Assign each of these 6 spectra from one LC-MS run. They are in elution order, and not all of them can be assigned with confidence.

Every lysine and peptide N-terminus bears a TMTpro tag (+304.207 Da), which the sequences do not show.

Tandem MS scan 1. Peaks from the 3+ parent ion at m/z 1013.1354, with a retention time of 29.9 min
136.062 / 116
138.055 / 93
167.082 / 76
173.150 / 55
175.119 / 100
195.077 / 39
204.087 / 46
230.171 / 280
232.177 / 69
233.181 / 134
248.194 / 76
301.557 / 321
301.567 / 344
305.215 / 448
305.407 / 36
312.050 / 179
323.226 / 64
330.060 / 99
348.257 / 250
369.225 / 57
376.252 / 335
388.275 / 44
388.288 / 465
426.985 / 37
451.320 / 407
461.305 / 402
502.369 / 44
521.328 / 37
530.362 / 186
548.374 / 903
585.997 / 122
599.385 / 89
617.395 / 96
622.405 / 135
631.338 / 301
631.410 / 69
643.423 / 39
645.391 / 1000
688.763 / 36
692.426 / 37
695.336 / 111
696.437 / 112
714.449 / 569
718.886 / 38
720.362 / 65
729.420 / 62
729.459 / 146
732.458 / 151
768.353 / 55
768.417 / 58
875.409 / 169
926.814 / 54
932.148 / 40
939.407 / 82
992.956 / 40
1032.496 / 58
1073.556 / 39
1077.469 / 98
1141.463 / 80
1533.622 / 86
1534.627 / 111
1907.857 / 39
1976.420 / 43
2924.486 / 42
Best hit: AM[Oxidation]GDEDSDESGGGS[Phospho]PKPS[Phospho]PK at M+1
Probability correct: 0.60
Runners-up: AM[Oxidation]GDEDSDES[Phospho]GGGSPKPS[Phospho]PK at M+1 - 0.15; AM[Oxidation]GDEDSDES[Phospho]GGGS[Phospho]PKPSPK at M+1 - 0.05
These differ only in where the modification sits.
Organism: Mus musculus
Annotation (first sequence):
136.062 / 116 "unassigned"
138.055 / 93 "unassigned"
167.082 / 76 "unassigned"
173.150 / 55 "unassigned"
175.119 / 100 "unassigned"
195.077 / 39 "unassigned"
204.087 / 46 "unassigned"
230.171 / 280 "unassigned"
232.177 / 69 "unassigned"
233.181 / 134 "unassigned"
248.194 / 76 "unassigned"
301.557 / 321 "unassigned"
301.567 / 344 "unassigned"
305.215 / 448 "whole tag"
305.407 / 36 "unassigned"
312.050 / 179 "unassigned"
323.226 / 64 "unassigned"
330.060 / 99 "unassigned"
348.257 / 250 "a1"
369.225 / 57 "unassigned"
376.252 / 335 "b1"
388.275 / 44 "unassigned"
388.288 / 465 "unassigned"
426.985 / 37 "unassigned"
451.320 / 407 "y1"
461.305 / 402 "unassigned"
502.369 / 44 "unassigned"
521.328 / 37 "unassigned"
530.362 / 186 "y2-H2O"
548.374 / 903 "y2"
585.997 / 122 "unassigned"
599.385 / 89 "unassigned"
617.395 / 96 "y3-H3PO4"
622.405 / 135 "y6-H3PO4++"
631.338 / 301 "b4-CH4SO"
631.410 / 69 "unassigned"
643.423 / 39 "unassigned"
645.391 / 1000 "unassigned"
688.763 / 36 "unassigned"
692.426 / 37 "unassigned"
695.336 / 111 "b4"
696.437 / 112 "unassigned"
714.449 / 569 "y4-H3PO4"
718.886 / 38 "unassigned"
720.362 / 65 "unassigned"
729.420 / 62 "unassigned"
729.459 / 146 "unassigned"
732.458 / 151 "unassigned"
768.353 / 55 "unassigned"
768.417 / 58 "unassigned"
875.409 / 169 "b6-CH4SO"
926.814 / 54 "unassigned"
932.148 / 40 "unassigned"
939.407 / 82 "b6"
992.956 / 40 "unassigned"
1032.496 / 58 "unassigned"
1073.556 / 39 "unassigned"
1077.469 / 98 "b8-CH4SO"
1141.463 / 80 "b8"
1533.622 / 86 "unassigned"
1534.627 / 111 "unassigned"
1907.857 / 39 "unassigned"
1976.420 / 43 "unassigned"
2924.486 / 42 "unassigned"

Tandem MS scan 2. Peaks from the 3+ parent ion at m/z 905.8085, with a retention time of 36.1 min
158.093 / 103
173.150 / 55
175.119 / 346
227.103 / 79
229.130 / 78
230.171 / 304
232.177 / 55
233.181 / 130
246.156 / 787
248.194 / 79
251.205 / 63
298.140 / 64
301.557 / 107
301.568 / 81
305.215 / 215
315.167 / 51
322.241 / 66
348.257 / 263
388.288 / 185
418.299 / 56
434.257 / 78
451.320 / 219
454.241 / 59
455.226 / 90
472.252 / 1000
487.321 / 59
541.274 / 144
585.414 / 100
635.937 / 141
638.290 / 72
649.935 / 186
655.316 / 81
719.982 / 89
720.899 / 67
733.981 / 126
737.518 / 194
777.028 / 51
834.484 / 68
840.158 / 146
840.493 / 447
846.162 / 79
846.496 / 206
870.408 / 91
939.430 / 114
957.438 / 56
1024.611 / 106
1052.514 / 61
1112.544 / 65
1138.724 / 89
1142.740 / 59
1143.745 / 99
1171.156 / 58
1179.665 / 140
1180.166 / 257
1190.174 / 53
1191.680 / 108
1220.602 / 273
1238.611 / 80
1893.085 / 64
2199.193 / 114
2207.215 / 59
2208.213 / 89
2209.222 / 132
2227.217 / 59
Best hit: KKEPAIS[Phospho]SQNS[Phospho]PEAR at M+1
Probability correct: 0.90
Bonds covered: 7 of 14
Organism: Mus musculus
Residues whose order the peaks leave open: P4-A5, I6-S11, P12-E13
Annotation:
158.093 / 103 "y1-NH3"
173.150 / 55 "unassigned"
175.119 / 346 "y1"
227.103 / 79 "unassigned"
229.130 / 78 "y2-NH3"
230.171 / 304 "unassigned"
232.177 / 55 "unassigned"
233.181 / 130 "unassigned"
246.156 / 787 "y2"
248.194 / 79 "unassigned"
251.205 / 63 "unassigned"
298.140 / 64 "internal EPA"
301.557 / 107 "unassigned"
301.568 / 81 "unassigned"
305.215 / 215 "whole tag"
315.167 / 51 "unassigned"
322.241 / 66 "unassigned"
348.257 / 263 "unassigned"
388.288 / 185 "unassigned"
418.299 / 56 "unassigned"
434.257 / 78 "unassigned"
451.320 / 219 "unassigned"
454.241 / 59 "y4-H2O"
455.226 / 90 "y4-NH3"
472.252 / 1000 "y4"
487.321 / 59 "unassigned"
541.274 / 144 "y5-H3PO4"
585.414 / 100 "b2++"
635.937 / 141 "unassigned"
638.290 / 72 "unassigned"
649.935 / 186 "b3++"
655.316 / 81 "y6-H3PO4"
719.982 / 89 "unassigned"
720.899 / 67 "unassigned"
733.981 / 126 "b5++"
737.518 / 194 "b1"
777.028 / 51 "unassigned"
834.484 / 68 "unassigned"
840.158 / 146 "unassigned"
840.493 / 447 "unassigned"
846.162 / 79 "unassigned"
846.496 / 206 "unassigned"
870.408 / 91 "y8-H3PO4"
939.430 / 114 "unassigned"
957.438 / 56 "unassigned"
1024.611 / 106 "unassigned"
1052.514 / 61 "unassigned"
1112.544 / 65 "unassigned"
1138.724 / 89 "unassigned"
1142.740 / 59 "unassigned"
1143.745 / 99 "unassigned"
1171.156 / 58 "unassigned"
1179.665 / 140 "unassigned"
1180.166 / 257 "unassigned"
1190.174 / 53 "unassigned"
1191.680 / 108 "unassigned"
1220.602 / 273 "unassigned"
1238.611 / 80 "unassigned"
1893.085 / 64 "unassigned"
2199.193 / 114 "unassigned"
2207.215 / 59 "unassigned"
2208.213 / 89 "unassigned"
2209.222 / 132 "unassigned"
2227.217 / 59 "unassigned"

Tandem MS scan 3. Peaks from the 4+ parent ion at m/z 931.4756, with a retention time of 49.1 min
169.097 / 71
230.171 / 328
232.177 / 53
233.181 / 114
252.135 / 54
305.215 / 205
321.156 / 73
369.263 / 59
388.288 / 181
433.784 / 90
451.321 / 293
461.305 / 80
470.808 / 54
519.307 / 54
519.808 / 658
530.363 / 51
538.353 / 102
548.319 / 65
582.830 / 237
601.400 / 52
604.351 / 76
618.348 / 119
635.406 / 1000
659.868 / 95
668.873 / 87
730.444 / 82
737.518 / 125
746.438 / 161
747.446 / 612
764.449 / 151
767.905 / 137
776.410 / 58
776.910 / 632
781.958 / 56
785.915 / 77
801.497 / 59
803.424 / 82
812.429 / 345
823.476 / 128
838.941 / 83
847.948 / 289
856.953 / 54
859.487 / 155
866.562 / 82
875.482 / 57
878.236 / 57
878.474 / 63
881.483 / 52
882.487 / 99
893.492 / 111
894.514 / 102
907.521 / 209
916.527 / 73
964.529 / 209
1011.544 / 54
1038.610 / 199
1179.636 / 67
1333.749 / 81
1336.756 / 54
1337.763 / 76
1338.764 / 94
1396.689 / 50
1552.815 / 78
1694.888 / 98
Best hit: KEGDGS[Phospho]ATTDAAPATS[Phospho]PKAEEPSK at M+1
Probability correct: 0.98
Bonds covered: 11 of 23
Organism: Mus musculus
Residues whose order the peaks leave open: G3-D4, S6-S16, P17-K18
Annotation:
169.097 / 71 "internal AP"
230.171 / 328 "unassigned"
232.177 / 53 "unassigned"
233.181 / 114 "unassigned"
252.135 / 54 "unassigned"
305.215 / 205 "whole tag"
321.156 / 73 "unassigned"
369.263 / 59 "b1++"
388.288 / 181 "unassigned"
433.784 / 90 "b2++"
451.321 / 293 "y1"
461.305 / 80 "unassigned"
470.808 / 54 "unassigned"
519.307 / 54 "unassigned"
519.808 / 658 "b4++"
530.363 / 51 "internal PK"
538.353 / 102 "y2"
548.319 / 65 "b5++"
582.830 / 237 "b6-H3PO4++"
601.400 / 52 "internal PKA"
604.351 / 76 "unassigned"
618.348 / 119 "b7-H3PO4++"
635.406 / 1000 "y3"
659.868 / 95 "unassigned"
668.873 / 87 "b8-H3PO4++"
730.444 / 82 "internal PKAE"
737.518 / 125 "b1"
746.438 / 161 "y4-H2O"
747.446 / 612 "y8++"
764.449 / 151 "y4"
767.905 / 137 "unassigned"
776.410 / 58 "unassigned"
776.910 / 632 "b10-H3PO4++"
781.958 / 56 "y9-H3PO4++"
785.915 / 77 "unassigned"
801.497 / 59 "unassigned"
803.424 / 82 "unassigned"
812.429 / 345 "b11-H3PO4++"
823.476 / 128 "unassigned"
838.941 / 83 "unassigned"
847.948 / 289 "b12-H3PO4++"
856.953 / 54 "unassigned"
859.487 / 155 "internal PKAEE"
866.562 / 82 "b2"
875.482 / 57 "y5-H2O"
878.236 / 57 "unassigned"
878.474 / 63 "unassigned"
881.483 / 52 "unassigned"
882.487 / 99 "unassigned"
893.492 / 111 "y5"
894.514 / 102 "unassigned"
907.521 / 209 "unassigned"
916.527 / 73 "y12-H3PO4++"
964.529 / 209 "y6"
1011.544 / 54 "unassigned"
1038.610 / 199 "b4"
1179.636 / 67 "unassigned"
1333.749 / 81 "unassigned"
1336.756 / 54 "unassigned"
1337.763 / 76 "unassigned"
1338.764 / 94 "unassigned"
1396.689 / 50 "unassigned"
1552.815 / 78 "b10-H3PO4"
1694.888 / 98 "b12-H3PO4"

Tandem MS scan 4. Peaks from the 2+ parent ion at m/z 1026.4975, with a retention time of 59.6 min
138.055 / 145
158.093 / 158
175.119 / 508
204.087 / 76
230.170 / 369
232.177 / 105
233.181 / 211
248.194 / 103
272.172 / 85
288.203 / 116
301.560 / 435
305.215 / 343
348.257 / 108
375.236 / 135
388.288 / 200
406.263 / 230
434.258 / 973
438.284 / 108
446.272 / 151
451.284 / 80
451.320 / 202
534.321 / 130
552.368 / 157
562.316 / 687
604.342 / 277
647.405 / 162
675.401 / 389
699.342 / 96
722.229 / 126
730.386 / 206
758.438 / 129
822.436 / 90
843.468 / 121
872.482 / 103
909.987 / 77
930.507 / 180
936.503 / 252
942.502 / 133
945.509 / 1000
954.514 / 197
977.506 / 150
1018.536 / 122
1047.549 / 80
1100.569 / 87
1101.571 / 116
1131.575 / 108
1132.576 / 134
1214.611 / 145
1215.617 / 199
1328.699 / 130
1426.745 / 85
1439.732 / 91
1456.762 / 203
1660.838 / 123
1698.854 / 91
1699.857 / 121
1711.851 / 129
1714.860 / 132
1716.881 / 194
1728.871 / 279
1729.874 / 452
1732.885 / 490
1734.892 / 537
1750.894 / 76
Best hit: EQLM[Oxidation]NSSLGS[Phospho]GTASLR at M+1
Probability correct: 0.95
Bonds covered: 9 of 15
Organism: Mus musculus
Residues whose order the peaks leave open: N5-S10, G11-T12
Annotation:
138.055 / 145 "unassigned"
158.093 / 158 "y1-NH3"
175.119 / 508 "y1"
204.087 / 76 "unassigned"
230.170 / 369 "unassigned"
232.177 / 105 "unassigned"
233.181 / 211 "unassigned"
248.194 / 103 "unassigned"
272.172 / 85 "unassigned"
288.203 / 116 "y2"
301.560 / 435 "unassigned"
305.215 / 343 "whole tag"
348.257 / 108 "unassigned"
375.236 / 135 "y3"
388.288 / 200 "unassigned"
406.263 / 230 "a1"
434.258 / 973 "b1"
438.284 / 108 "unassigned"
446.272 / 151 "y4"
451.284 / 80 "unassigned"
451.320 / 202 "unassigned"
534.321 / 130 "a2"
552.368 / 157 "unassigned"
562.316 / 687 "b2"
604.342 / 277 "y6"
647.405 / 162 "a3"
675.401 / 389 "b3"
699.342 / 96 "unassigned"
722.229 / 126 "unassigned"
730.386 / 206 "y8-H3PO4"
758.438 / 129 "b4-CH4SO"
822.436 / 90 "b4"
843.468 / 121 "y9-H3PO4"
872.482 / 103 "b5-CH4SO"
909.987 / 77 "unassigned"
930.507 / 180 "y10-H3PO4"
936.503 / 252 "unassigned"
942.502 / 133 "unassigned"
945.509 / 1000 "unassigned"
954.514 / 197 "unassigned"
977.506 / 150 "unassigned"
1018.536 / 122 "unassigned"
1047.549 / 80 "unassigned"
1100.569 / 87 "unassigned"
1101.571 / 116 "unassigned"
1131.575 / 108 "y12-H3PO4"
1132.576 / 134 "y12-H3PO4 isotope"
1214.611 / 145 "unassigned"
1215.617 / 199 "unassigned"
1328.699 / 130 "unassigned"
1426.745 / 85 "unassigned"
1439.732 / 91 "unassigned"
1456.762 / 203 "unassigned"
1660.838 / 123 "unassigned"
1698.854 / 91 "unassigned"
1699.857 / 121 "unassigned"
1711.851 / 129 "unassigned"
1714.860 / 132 "unassigned"
1716.881 / 194 "unassigned"
1728.871 / 279 "unassigned"
1729.874 / 452 "unassigned"
1732.885 / 490 "unassigned"
1734.892 / 537 "unassigned"
1750.894 / 76 "unassigned"

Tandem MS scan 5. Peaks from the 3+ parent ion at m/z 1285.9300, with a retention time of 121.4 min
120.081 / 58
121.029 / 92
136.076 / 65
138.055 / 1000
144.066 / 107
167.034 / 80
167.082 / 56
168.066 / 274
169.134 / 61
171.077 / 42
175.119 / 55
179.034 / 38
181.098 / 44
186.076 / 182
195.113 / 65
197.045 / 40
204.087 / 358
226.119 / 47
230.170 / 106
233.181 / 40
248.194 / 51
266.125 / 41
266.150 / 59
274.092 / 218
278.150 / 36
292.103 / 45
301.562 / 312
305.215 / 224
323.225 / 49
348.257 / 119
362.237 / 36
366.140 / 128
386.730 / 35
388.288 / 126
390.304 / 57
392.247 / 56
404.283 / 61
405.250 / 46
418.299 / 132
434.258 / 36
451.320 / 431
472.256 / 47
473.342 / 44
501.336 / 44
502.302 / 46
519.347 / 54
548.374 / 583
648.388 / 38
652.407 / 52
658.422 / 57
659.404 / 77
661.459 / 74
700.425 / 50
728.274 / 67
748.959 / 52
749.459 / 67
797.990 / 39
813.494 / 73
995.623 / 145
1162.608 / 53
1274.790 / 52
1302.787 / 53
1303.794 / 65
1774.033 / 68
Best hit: LTES[Phospho]M[Oxidation]TNVLEGDSMDQDVES[Phospho]PVAIHQPK at M+1
Probability correct: 0.20
Runners-up: LTESM[Oxidation]T[Phospho]NVLEGDSMDQDVES[Phospho]PVAIHQPK at M+1 - 0.10; LTES[Phospho]M[Oxidation]TNVLEGDS[Phospho]MDQDVESPVAIHQPK at M+1 - 0.05; LTES[Phospho]M[Oxidation]T[Phospho]NVLEGDSMDQDVESPVAIHQPK at M+1 - 0.05
These differ only in where the modification sits.
Annotation (first sequence):
120.081 / 58 "unassigned"
121.029 / 92 "unassigned"
136.076 / 65 "unassigned"
138.055 / 1000 "unassigned"
144.066 / 107 "unassigned"
167.034 / 80 "unassigned"
167.082 / 56 "unassigned"
168.066 / 274 "unassigned"
169.134 / 61 "unassigned"
171.077 / 42 "unassigned"
175.119 / 55 "unassigned"
179.034 / 38 "unassigned"
181.098 / 44 "unassigned"
186.076 / 182 "unassigned"
195.113 / 65 "unassigned"
197.045 / 40 "unassigned"
204.087 / 358 "unassigned"
226.119 / 47 "unassigned"
230.170 / 106 "unassigned"
233.181 / 40 "unassigned"
248.194 / 51 "unassigned"
266.125 / 41 "unassigned"
266.150 / 59 "unassigned"
274.092 / 218 "unassigned"
278.150 / 36 "unassigned"
292.103 / 45 "unassigned"
301.562 / 312 "unassigned"
305.215 / 224 "whole tag"
323.225 / 49 "unassigned"
348.257 / 119 "unassigned"
362.237 / 36 "unassigned"
366.140 / 128 "unassigned"
386.730 / 35 "unassigned"
388.288 / 126 "unassigned"
390.304 / 57 "a1"
392.247 / 56 "unassigned"
404.283 / 61 "unassigned"
405.250 / 46 "unassigned"
418.299 / 132 "b1"
434.258 / 36 "unassigned"
451.320 / 431 "y1"
472.256 / 47 "unassigned"
473.342 / 44 "unassigned"
501.336 / 44 "b2-H2O"
502.302 / 46 "unassigned"
519.347 / 54 "b2"
548.374 / 583 "y2"
648.388 / 38 "b3"
652.407 / 52 "unassigned"
658.422 / 57 "y3-H2O"
659.404 / 77 "y3-NH3"
661.459 / 74 "unassigned"
700.425 / 50 "unassigned"
728.274 / 67 "unassigned"
748.959 / 52 "unassigned"
749.459 / 67 "unassigned"
797.990 / 39 "unassigned"
813.494 / 73 "y4"
995.623 / 145 "unassigned"
1162.608 / 53 "unassigned"
1274.790 / 52 "unassigned"
1302.787 / 53 "unassigned"
1303.794 / 65 "unassigned"
1774.033 / 68 "unassigned"

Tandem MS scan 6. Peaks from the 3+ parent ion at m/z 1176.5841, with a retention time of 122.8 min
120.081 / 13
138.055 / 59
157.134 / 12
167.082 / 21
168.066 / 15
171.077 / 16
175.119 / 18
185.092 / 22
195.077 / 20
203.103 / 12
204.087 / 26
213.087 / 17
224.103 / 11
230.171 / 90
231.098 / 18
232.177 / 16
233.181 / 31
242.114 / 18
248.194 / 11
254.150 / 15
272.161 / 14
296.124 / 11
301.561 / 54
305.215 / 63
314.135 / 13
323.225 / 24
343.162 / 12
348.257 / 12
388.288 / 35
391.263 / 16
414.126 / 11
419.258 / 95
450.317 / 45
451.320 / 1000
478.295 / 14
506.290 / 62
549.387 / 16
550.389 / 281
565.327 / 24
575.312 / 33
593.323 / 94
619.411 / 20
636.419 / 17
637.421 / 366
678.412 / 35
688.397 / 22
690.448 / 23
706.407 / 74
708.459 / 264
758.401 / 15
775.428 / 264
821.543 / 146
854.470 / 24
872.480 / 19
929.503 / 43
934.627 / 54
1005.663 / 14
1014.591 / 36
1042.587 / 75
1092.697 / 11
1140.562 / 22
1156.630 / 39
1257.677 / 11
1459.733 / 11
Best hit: NSSLS[Phospho]PGLNTSN[Deamidated]GDGSETETTSAILASVK at M+1
Probability correct: 0.90
Bonds covered: 13 of 28
Organism: Mus musculus
Residues whose order the peaks leave open: S5-L8, N9-T21
Annotation:
120.081 / 13 "unassigned"
138.055 / 59 "unassigned"
157.134 / 12 "unassigned"
167.082 / 21 "unassigned"
168.066 / 15 "unassigned"
171.077 / 16 "unassigned"
175.119 / 18 "unassigned"
185.092 / 22 "internal TT-H2O"
195.077 / 20 "unassigned"
203.103 / 12 "internal TT"
204.087 / 26 "unassigned"
213.087 / 17 "internal ET-H2O"
224.103 / 11 "unassigned"
230.171 / 90 "unassigned"
231.098 / 18 "internal ET"
232.177 / 16 "unassigned"
233.181 / 31 "unassigned"
242.114 / 18 "unassigned"
248.194 / 11 "unassigned"
254.150 / 15 "internal SAI-H2O"
272.161 / 14 "internal SAI"
296.124 / 11 "unassigned"
301.561 / 54 "unassigned"
305.215 / 63 "whole tag"
314.135 / 13 "unassigned"
323.225 / 24 "unassigned"
343.162 / 12 "unassigned"
348.257 / 12 "unassigned"
388.288 / 35 "unassigned"
391.263 / 16 "a1"
414.126 / 11 "unassigned"
419.258 / 95 "b1"
450.317 / 45 "unassigned"
451.320 / 1000 "y1"
478.295 / 14 "a2"
506.290 / 62 "b2"
549.387 / 16 "unassigned"
550.389 / 281 "y2"
565.327 / 24 "a3"
575.312 / 33 "b3-H2O"
593.323 / 94 "b3"
619.411 / 20 "y3-H2O"
636.419 / 17 "unassigned"
637.421 / 366 "y3"
678.412 / 35 "a4"
688.397 / 22 "b4-H2O"
690.448 / 23 "y4-H2O"
706.407 / 74 "b4"
708.459 / 264 "y4"
758.401 / 15 "unassigned"
775.428 / 264 "b5-H3PO4"
821.543 / 146 "y5"
854.470 / 24 "unassigned"
872.480 / 19 "b6-H3PO4"
929.503 / 43 "b7-H3PO4"
934.627 / 54 "y6"
1005.663 / 14 "y7"
1014.591 / 36 "unassigned"
1042.587 / 75 "b8-H3PO4"
1092.697 / 11 "y8"
1140.562 / 22 "b8"
1156.630 / 39 "b9-H3PO4"
1257.677 / 11 "b10-H3PO4"
1459.733 / 11 "b12-H3PO4"

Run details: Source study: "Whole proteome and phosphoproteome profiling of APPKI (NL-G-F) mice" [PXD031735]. Sampled organism(s): Mus musculus. Brain proteome and phosphoproteome of APP knock-in (NL-G-F) mice were profiled with TMT labelling and compared with wild type controls to understand molecular changes in amyloid pathology. Recorded for this sample: material: brain. The sample was digested using trypsin. Fragmentation by HCD; spectra measured on Q Exactive HF.